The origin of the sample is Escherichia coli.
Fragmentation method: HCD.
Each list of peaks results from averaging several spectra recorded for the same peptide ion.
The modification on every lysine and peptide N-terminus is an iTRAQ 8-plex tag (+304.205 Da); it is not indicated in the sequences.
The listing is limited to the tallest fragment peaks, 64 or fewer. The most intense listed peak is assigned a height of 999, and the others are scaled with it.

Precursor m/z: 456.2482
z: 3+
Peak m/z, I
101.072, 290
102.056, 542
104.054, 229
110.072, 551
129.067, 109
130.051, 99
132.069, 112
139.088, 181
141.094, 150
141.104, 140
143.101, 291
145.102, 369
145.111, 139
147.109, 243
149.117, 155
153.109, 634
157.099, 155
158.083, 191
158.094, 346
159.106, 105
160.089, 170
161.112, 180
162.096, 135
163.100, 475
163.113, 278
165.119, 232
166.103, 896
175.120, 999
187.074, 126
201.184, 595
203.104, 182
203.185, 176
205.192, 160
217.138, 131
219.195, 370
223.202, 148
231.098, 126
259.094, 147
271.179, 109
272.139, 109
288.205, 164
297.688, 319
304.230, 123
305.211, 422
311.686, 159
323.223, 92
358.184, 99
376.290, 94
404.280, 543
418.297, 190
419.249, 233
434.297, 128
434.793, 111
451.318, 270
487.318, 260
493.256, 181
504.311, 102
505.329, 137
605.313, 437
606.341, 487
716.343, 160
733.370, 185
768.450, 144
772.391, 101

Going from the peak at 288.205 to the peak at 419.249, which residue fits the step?
Peak-to-peak difference 131.044; matches methionine (M), residue mass 131.040.

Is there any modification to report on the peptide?
No modifications to list.

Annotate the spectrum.
101.072: Q immonium; 102.056: E immonium; 104.054: M immonium; 158.094: y1-NH3; 175.120: y1; 271.179: y2-NH3; 288.205: y2; 305.211: intact tag; 358.184: y6-H2O 2+; 376.290: a1; 404.280: b1; 419.249: y3; 487.318: b2-H2O; 505.329: b2; 605.313: y5; 716.343: y6-NH3; 733.370: y6

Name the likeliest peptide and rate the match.
1) VTEQGEMIR | 99%